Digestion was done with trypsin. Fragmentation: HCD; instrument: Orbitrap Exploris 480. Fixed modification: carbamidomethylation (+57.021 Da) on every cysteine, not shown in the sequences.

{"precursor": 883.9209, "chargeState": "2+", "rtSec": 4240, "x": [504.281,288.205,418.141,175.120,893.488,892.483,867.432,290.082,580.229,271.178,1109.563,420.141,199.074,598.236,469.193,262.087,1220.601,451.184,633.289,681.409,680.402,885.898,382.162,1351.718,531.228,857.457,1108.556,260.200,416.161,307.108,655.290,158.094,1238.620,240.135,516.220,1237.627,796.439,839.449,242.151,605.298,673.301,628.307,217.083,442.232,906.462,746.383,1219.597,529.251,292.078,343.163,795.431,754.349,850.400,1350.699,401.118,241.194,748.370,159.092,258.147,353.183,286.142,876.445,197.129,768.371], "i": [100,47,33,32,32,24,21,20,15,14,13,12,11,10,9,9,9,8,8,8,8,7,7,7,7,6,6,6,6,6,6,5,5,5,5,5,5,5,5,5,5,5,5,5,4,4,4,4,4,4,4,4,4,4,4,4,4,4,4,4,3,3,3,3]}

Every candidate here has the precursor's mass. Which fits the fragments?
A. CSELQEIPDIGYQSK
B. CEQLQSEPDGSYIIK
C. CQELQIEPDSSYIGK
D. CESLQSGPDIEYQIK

CEQLQSEPDGSYIIK, option B.

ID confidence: secure, 99%
What each peak is: b3 at 418.14, y8 at 892.48, b2 at 290.08, a2 at 262.09, y6 at 680.40, b4 at 531.23, y10 at 1108.56, y2 at 260.20, y11-NH3 at 1219.60, y7 at 795.43, b3-NH3 at 401.12